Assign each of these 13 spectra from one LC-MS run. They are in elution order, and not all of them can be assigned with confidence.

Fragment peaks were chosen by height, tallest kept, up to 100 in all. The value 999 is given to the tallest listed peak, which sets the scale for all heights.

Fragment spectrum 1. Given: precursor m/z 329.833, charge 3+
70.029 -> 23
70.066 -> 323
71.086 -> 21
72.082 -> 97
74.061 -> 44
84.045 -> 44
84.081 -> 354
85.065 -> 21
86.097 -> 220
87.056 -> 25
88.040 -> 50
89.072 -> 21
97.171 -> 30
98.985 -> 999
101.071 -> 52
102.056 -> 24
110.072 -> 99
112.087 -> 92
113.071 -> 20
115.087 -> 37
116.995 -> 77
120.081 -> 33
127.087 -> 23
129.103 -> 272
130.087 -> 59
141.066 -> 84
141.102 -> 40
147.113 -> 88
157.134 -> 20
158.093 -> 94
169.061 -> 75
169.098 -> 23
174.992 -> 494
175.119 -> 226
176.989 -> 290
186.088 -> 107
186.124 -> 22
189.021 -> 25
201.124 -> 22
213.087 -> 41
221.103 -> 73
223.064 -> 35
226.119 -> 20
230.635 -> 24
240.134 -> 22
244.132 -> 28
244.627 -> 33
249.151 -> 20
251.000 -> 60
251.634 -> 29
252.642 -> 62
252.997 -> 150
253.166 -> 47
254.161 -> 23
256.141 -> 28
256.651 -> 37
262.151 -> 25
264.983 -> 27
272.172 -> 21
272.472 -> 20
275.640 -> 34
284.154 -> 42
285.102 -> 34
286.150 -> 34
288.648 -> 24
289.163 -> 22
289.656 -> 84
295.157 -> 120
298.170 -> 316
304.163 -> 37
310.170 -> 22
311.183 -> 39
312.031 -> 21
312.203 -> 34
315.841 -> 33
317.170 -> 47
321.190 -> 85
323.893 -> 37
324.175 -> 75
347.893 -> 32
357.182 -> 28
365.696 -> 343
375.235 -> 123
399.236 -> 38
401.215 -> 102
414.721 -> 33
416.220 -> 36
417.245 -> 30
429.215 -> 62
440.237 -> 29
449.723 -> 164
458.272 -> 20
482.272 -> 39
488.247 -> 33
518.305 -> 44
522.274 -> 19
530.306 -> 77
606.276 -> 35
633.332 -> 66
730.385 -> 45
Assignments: nothing assigned
Top candidate: unknown
Neutral mass: 986.477 Da

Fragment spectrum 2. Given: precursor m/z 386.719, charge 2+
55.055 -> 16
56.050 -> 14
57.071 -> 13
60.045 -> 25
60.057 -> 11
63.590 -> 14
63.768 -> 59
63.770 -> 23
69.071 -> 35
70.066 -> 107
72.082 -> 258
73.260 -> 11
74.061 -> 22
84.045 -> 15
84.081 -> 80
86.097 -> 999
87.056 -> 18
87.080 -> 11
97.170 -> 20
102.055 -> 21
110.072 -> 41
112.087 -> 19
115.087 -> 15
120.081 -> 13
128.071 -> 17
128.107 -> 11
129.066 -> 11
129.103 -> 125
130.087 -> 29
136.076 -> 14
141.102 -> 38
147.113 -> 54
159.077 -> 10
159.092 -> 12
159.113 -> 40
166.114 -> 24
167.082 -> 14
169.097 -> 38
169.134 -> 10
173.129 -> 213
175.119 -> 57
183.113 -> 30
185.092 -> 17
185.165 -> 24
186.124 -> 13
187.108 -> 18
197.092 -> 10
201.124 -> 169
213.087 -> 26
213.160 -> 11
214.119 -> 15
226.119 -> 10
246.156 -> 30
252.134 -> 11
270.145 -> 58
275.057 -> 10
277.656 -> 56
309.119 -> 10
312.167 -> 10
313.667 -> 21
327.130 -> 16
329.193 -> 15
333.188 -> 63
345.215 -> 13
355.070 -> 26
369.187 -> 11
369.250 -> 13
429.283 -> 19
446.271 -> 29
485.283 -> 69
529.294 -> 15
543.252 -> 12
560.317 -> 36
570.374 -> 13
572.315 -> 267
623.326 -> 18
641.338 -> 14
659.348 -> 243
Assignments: y1 (175.119), y3 (329.193), y5 (485.283), y6 (572.315), y7 (659.348), b2 (201.124), y3-NH3 (312.167), y4-NH3 (369.187), y6-H2O++ (277.656), y7-H2O (641.338), b2-H2O (183.113), b3-H2O (270.145), a2 (173.129), internal-SV-CO (159.113), internal-SV-H2O (169.097), internal-SV (187.108), internal-VGG (214.119), imm(S) (60.045), imm(P) (70.066), imm(V) (72.082), imm(L/I) (86.097), imm(R-NH3) (112.087)
Top candidate: ISSVGGPR
Conf.: 85%
Other candidates: none in contention
Bonds covered: 5 of 7 | From protein: Short stop, isoform H (shot, A1Z9J3) | Neutral mass: 771.423 Da

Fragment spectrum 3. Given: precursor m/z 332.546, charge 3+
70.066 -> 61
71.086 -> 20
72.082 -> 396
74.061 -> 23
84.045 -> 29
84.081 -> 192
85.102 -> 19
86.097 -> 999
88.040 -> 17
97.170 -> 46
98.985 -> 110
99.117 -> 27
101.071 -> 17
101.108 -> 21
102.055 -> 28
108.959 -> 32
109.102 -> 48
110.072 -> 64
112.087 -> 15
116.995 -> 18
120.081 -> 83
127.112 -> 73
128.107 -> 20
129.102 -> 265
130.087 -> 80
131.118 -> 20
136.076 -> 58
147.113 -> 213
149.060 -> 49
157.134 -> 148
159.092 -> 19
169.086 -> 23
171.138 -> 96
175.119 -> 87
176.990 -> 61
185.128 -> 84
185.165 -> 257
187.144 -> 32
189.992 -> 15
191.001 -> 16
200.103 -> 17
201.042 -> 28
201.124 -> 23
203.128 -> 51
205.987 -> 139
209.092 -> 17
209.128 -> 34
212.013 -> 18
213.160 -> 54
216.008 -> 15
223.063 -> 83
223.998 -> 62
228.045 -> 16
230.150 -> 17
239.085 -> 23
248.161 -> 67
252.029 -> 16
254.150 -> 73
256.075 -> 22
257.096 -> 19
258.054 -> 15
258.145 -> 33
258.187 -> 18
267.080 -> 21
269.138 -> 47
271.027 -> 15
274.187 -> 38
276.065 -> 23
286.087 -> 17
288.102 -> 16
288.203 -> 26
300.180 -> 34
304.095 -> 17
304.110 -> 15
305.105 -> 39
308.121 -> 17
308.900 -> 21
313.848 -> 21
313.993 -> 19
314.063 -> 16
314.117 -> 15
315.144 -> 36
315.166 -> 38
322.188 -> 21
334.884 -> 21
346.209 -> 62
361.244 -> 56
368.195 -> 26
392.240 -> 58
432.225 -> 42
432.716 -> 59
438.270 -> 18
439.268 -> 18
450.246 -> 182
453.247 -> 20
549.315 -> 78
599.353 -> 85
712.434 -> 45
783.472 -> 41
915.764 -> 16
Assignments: nothing assigned
Top candidate: unassigned
Neutral mass: 994.616 Da

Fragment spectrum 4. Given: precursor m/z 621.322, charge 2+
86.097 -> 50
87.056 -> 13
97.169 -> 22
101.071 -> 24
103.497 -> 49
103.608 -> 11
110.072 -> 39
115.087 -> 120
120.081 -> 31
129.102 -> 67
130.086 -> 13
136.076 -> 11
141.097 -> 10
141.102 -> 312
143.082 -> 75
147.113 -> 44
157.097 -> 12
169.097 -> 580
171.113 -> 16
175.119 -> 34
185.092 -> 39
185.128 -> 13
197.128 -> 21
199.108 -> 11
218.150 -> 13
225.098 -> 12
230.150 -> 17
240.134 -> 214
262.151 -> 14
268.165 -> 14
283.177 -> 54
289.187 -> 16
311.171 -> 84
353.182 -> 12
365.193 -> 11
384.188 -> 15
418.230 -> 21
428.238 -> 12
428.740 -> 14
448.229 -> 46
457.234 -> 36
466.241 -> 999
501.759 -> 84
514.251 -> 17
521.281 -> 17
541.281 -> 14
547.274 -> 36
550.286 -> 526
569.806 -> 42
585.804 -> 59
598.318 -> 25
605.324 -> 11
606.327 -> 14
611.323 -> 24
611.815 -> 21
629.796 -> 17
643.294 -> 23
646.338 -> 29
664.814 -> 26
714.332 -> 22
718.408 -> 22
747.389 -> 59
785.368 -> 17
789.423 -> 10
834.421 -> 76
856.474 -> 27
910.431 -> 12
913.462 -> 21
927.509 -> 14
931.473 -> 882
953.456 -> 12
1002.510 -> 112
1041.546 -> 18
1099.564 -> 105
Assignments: nothing assigned
Top candidate: unknown
Neutral mass: 1240.629 Da

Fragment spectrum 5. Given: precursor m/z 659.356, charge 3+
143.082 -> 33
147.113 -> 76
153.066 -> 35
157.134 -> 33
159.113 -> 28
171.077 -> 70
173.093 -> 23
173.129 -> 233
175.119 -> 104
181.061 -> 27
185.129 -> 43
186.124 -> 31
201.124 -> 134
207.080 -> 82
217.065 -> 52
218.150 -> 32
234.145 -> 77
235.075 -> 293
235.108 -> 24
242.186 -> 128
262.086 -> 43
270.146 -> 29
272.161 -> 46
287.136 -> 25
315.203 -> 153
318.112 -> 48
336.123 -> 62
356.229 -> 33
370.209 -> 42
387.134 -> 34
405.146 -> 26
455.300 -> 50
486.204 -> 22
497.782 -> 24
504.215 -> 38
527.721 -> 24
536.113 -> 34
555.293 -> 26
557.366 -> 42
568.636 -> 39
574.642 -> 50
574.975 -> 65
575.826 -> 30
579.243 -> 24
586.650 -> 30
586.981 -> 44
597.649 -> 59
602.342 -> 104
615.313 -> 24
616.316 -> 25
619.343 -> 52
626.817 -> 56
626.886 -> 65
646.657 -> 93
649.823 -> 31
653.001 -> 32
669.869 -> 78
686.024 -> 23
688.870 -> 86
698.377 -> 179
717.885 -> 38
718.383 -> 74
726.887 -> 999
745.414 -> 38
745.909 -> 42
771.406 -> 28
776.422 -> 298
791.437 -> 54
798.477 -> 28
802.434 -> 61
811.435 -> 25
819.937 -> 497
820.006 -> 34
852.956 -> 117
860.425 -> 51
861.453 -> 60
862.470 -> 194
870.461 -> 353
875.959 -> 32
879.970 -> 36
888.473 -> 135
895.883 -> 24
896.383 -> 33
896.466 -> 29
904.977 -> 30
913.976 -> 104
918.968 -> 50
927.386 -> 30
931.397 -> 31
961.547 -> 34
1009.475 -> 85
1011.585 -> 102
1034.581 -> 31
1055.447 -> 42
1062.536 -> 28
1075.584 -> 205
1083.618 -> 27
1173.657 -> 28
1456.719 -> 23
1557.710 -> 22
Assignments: y1 (147.113), y2 (218.150), y3 (315.203), y13++ (688.870), y14++ (745.414), y15++ (802.434), y16++ (852.956), y17++ (888.473), b2 (201.124), b3 (272.161), b17++ (879.970), a2 (173.129)
Top candidate: SLATNITNQPADKHAVPAK
Conf.: 90%
Other candidates: none in contention
Bonds covered: 8 of 18 | From protein: Nibrin (nbs, Q9VT40) | Neutral mass: 1975.046 Da

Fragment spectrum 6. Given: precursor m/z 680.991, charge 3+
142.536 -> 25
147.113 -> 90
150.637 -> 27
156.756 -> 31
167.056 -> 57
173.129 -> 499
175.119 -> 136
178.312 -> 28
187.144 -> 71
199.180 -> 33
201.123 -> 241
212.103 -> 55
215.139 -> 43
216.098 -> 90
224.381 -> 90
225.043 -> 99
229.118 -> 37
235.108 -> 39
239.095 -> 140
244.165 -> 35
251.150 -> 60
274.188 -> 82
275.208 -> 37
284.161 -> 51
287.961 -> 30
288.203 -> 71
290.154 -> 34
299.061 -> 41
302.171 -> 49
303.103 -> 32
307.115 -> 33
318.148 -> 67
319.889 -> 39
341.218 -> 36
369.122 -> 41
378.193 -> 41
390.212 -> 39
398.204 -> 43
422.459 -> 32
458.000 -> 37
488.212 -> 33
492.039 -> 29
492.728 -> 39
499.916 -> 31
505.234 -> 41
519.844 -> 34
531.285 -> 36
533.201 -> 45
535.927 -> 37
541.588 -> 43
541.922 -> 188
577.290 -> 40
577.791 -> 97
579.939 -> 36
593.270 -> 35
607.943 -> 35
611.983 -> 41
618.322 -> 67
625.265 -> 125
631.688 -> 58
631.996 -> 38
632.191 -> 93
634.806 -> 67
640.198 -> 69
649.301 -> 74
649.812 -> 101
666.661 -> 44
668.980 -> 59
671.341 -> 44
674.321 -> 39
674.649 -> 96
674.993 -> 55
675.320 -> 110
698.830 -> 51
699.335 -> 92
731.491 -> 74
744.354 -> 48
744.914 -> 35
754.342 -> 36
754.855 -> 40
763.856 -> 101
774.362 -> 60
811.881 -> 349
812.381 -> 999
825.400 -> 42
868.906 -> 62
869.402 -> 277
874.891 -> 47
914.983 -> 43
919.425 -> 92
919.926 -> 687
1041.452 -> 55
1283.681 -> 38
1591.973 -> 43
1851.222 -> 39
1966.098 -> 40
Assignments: y1 (175.119), y3 (390.212), y4 (505.234), y5 (618.322), y6++ (378.193), y8++ (492.728), b6 (744.354), y4-NH3 (488.212), p-H2O+++ (674.993), p-NH3+++ (675.320)
Top candidate: RTEDEIIAEDNHIDTNR
Conf.: 75%
Other candidates: none in contention
Neutral mass: 2039.951 Da

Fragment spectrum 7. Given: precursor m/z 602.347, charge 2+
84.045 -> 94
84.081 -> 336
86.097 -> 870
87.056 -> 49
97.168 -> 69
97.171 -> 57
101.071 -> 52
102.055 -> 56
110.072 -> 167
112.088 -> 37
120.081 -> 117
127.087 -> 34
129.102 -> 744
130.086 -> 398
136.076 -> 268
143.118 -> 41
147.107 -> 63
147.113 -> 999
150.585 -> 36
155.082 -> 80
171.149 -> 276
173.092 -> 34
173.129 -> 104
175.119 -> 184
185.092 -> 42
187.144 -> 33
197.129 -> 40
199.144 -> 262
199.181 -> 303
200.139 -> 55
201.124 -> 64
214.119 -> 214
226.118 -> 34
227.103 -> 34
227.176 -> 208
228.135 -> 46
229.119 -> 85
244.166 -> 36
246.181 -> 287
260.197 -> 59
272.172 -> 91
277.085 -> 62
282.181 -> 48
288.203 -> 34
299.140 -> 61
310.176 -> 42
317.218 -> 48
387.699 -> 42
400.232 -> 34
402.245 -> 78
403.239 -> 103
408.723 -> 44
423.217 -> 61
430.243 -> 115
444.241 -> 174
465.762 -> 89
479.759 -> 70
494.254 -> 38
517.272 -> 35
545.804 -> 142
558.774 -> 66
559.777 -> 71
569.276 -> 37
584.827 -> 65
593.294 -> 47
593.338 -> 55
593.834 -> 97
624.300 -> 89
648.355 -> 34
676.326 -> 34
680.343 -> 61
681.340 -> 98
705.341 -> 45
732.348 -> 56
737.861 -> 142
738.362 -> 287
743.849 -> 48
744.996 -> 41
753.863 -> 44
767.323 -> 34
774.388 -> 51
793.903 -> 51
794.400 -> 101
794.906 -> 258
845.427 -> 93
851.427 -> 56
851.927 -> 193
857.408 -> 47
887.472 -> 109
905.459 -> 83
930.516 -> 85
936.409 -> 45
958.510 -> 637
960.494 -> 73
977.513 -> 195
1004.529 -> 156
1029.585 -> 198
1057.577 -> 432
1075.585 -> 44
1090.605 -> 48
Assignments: y1 (147.113), y2 (246.181), y3 (317.218), y7++ (403.239), y9 (977.513), y10 (1090.605), y10++ (545.804), b2 (227.176), b7++ (408.723), b8 (887.472), b8++ (444.241), b9 (958.510), b9++ (479.759), b10 (1057.577), y1-H2O (129.102), y1-NH3 (130.086), y9-NH3 (960.494), a2 (199.181), a9 (930.516), a10 (1029.585), p-H2O++ (593.338), p-NH3++ (593.834), imm(K-NH3) (84.081), imm(L/I) (86.097), imm(N) (87.056), imm(R-NH3) (112.088), imm(F) (120.081)
Top candidate: ILGDRFNAAVK
Conf.: 85%
Other candidates: none in contention
Bonds covered: 7 of 10 | From protein: Lethal (3) 80Fj, isoform A (l(3)80Fj, Q7PLL6) | Neutral mass: 1202.679 Da

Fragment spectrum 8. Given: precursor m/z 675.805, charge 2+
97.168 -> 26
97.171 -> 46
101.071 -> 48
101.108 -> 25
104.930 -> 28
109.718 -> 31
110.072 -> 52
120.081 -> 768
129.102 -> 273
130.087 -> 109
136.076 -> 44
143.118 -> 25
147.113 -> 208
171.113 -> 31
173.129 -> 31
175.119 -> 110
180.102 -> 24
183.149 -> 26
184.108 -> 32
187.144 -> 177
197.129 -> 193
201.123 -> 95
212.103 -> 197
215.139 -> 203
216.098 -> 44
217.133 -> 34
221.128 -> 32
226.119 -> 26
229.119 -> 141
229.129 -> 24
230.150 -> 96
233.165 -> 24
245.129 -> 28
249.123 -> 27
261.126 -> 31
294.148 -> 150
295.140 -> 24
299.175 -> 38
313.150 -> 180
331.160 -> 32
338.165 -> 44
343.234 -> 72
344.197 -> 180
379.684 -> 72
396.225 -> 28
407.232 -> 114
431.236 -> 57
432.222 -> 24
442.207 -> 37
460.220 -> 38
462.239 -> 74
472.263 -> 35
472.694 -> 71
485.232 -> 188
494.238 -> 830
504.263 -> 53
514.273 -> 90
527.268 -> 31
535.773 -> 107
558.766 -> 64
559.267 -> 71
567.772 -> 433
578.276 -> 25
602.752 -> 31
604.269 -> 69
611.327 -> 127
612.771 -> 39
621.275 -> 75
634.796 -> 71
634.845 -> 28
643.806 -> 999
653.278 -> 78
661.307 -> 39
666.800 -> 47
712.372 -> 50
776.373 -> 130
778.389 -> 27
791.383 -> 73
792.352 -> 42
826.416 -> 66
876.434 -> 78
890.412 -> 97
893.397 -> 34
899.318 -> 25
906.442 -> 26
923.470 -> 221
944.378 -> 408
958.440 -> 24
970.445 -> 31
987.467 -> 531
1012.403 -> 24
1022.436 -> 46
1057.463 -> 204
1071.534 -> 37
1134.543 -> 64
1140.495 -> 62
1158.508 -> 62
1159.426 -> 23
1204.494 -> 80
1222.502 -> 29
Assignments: y1 (147.113), y2 (294.148), y3 (407.232), y6++ (396.225), y8++ (504.263), b7 (944.378), b7++ (472.694), b8 (1057.463), b9 (1204.494), b9++ (602.752), y1-H2O (129.102), y1-NH3 (130.087), y2-CH4SO (230.150), y3-CH4SO (343.234), y8-CH4SO++ (472.263), b9-CH4SO (1140.495), p-CH4SO++ (643.806), p-H2O++ (666.800), imm(K) (101.108)
Top candidate: C[Nethylmaleimide]DTDRLDIM[Oxidation]K
Conf.: 45%
Other candidates: none in contention
Neutral mass: 1349.595 Da
Probably mixed in: LTFPNTPM[Oxidation]GQAR (2+, m/z 674.84): y1 (175.119), b2 (215.139), y4 (431.236), y5 (578.276), y7 (776.373), y8 (890.412), y9 (987.467), y10 (1134.543)

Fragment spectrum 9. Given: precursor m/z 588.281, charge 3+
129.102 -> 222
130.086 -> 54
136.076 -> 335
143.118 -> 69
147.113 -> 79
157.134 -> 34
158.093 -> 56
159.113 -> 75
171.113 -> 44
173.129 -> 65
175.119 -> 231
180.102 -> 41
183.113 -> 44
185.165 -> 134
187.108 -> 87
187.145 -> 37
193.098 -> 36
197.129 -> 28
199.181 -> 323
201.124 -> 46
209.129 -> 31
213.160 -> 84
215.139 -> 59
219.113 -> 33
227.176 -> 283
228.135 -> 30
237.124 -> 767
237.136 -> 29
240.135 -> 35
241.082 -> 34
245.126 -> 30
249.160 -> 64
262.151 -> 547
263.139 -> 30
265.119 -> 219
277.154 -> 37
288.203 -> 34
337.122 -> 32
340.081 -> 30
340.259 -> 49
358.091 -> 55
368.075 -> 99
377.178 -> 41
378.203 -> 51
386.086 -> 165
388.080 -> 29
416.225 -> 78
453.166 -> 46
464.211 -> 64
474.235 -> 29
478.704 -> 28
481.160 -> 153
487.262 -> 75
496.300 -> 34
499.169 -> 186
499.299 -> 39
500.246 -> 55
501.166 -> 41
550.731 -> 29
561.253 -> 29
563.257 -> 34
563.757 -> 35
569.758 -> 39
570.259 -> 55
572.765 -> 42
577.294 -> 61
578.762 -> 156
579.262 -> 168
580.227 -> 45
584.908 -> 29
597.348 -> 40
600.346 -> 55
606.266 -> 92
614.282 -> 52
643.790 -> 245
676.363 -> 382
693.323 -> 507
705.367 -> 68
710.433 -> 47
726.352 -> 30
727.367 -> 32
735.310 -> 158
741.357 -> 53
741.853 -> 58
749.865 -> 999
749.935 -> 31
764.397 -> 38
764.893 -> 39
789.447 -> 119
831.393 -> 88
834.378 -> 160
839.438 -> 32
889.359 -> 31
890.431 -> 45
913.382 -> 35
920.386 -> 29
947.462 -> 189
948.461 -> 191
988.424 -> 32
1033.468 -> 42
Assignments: y1 (175.119), y8++ (579.262), y9++ (643.790), y10++ (693.323), y11++ (749.865), y11+++ (500.246), y12++ (831.393), b2 (265.119), b3 (378.203), y1-NH3 (158.093), y8-H2O++ (570.259), y11-NH3++ (741.357), a2 (237.124), imm(Y) (136.076), y11-NH3++ 13C (741.853)
Top candidate: TYLVEQERHFGC[Nethylmaleimide]R
Conf.: 85%
Other candidates: none in contention
Bonds covered: 6 of 12 | From protein: Probable DNA mismatch repair protein Msh6 (Msh6, Q9VUM0) | Neutral mass: 1761.821 Da

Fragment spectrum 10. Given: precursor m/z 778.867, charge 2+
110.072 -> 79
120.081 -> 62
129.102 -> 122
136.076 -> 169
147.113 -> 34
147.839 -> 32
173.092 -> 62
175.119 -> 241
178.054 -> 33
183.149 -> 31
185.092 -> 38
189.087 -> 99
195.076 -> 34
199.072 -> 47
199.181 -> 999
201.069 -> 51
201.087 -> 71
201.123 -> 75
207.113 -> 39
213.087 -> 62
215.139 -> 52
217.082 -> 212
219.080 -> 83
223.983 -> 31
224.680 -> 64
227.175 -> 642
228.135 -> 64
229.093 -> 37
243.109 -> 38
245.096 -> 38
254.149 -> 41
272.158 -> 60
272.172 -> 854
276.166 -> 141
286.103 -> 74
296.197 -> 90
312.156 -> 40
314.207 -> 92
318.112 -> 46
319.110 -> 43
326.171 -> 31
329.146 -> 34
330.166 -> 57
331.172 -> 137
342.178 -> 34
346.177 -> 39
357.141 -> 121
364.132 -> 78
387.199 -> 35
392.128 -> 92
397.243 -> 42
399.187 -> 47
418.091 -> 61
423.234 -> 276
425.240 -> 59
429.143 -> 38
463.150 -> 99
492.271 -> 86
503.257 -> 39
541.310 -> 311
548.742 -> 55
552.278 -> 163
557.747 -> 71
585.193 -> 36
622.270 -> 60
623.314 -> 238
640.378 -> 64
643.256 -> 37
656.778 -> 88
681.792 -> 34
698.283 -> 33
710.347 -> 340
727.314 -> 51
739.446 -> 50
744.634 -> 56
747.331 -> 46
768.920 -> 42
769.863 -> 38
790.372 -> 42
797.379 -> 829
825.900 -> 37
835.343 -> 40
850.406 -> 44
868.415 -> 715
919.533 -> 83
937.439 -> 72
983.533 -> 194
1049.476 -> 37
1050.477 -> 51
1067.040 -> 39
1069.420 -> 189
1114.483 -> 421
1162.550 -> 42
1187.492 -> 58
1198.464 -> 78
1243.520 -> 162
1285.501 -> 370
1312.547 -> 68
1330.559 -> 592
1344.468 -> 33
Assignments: nothing assigned
Top candidate: no confident match
Neutral mass: 1555.719 Da

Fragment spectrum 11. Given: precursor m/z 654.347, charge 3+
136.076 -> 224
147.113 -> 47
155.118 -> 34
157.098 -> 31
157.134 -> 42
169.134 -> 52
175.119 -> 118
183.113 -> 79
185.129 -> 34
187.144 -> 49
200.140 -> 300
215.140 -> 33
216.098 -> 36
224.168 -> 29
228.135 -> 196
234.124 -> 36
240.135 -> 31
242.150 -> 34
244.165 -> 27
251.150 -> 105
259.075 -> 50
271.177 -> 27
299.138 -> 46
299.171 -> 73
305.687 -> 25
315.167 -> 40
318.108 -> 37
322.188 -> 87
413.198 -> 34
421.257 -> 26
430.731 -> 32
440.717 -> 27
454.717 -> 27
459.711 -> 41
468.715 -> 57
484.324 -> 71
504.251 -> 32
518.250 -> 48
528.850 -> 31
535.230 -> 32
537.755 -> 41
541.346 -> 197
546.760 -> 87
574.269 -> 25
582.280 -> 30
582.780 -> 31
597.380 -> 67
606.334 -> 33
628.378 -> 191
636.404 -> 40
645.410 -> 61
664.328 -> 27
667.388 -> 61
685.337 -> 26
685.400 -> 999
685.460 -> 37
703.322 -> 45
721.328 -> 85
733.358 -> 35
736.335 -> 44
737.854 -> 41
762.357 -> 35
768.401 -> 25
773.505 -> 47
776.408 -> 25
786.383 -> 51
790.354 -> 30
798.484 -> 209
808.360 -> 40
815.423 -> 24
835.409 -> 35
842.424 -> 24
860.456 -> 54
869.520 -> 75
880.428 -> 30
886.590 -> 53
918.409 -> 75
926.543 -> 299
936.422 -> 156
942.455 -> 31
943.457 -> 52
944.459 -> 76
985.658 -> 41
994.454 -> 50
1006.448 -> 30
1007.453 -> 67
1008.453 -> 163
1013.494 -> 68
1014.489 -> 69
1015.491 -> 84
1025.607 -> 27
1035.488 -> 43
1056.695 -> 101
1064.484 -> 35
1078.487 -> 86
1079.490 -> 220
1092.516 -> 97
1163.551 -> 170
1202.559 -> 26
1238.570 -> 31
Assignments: nothing assigned
Top candidate: no peptide assigned
Neutral mass: 1960.019 Da

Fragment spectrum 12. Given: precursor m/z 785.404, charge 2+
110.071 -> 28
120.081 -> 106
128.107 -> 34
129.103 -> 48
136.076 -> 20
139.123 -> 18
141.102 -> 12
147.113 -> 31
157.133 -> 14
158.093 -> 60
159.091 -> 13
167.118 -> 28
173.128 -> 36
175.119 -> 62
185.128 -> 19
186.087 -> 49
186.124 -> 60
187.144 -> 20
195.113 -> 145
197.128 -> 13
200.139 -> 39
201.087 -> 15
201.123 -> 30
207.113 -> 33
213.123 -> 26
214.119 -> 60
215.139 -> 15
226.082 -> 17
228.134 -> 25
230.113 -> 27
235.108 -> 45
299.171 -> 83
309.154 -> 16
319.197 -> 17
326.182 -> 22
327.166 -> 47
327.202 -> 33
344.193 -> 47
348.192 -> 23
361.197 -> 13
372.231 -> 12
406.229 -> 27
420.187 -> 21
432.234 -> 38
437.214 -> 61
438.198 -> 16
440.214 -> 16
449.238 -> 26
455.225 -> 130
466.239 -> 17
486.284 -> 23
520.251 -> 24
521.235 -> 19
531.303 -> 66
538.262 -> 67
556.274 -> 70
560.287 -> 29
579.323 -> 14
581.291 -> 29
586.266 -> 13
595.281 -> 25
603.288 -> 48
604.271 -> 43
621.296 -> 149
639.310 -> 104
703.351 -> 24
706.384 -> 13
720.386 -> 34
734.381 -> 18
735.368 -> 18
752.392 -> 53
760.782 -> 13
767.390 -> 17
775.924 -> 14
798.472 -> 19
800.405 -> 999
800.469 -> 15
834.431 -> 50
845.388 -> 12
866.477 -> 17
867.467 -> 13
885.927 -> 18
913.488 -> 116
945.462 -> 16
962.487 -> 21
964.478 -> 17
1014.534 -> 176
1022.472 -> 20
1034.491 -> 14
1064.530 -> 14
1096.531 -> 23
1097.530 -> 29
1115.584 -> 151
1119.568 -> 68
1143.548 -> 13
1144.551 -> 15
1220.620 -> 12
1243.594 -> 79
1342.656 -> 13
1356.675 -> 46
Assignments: y1 (175.119), y3 (466.239), y4 (579.323), y7 (866.477), y9 (1096.531), y10 (1243.594), y11 (1356.675), b2 (214.119), b3 (327.202), y1-NH3 (158.093), y8-NH3 (964.478), a2 (186.124), imm(F) (120.081), imm(Y) (136.076), y9 13C (1097.530)
Top candidate: NVLFDDSTVIYQR
Conf.: 75%
Other candidates: none in contention
Neutral mass: 1568.793 Da

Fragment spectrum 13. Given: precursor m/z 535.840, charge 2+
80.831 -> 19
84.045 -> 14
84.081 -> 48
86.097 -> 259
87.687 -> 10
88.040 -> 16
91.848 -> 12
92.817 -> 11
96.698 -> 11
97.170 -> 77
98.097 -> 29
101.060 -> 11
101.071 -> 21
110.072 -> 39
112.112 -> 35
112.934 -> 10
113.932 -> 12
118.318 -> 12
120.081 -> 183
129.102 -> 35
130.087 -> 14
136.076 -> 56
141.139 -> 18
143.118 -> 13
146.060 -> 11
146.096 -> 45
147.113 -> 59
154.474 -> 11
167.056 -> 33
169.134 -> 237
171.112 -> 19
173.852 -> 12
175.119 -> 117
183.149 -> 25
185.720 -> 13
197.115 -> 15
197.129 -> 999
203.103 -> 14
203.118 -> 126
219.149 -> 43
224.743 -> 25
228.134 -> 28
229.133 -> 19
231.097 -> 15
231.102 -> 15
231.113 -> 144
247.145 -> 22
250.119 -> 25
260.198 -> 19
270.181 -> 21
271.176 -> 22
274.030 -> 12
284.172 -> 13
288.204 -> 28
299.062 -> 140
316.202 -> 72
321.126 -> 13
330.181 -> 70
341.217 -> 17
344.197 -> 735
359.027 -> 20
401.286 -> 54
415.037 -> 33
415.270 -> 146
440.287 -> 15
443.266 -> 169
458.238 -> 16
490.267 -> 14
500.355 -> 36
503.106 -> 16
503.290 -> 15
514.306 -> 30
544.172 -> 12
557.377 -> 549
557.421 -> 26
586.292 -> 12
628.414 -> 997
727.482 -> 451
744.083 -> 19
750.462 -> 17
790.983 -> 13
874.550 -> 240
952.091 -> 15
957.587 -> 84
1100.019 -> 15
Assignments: nothing assigned
Top candidate: unidentified
Neutral mass: 1069.665 Da

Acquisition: The sample was obtained from Drosophila melanogaster. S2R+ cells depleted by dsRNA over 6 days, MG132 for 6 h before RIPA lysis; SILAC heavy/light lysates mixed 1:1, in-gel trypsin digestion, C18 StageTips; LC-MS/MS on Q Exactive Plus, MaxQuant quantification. Sample details: strain: S2R+; material: cells; genotype: control knockdown (lacZ dsRNA). Proteolysis was carried out with trypsin. The fragmentation method was HCD, and the measurements were made on Q Exactive Plus.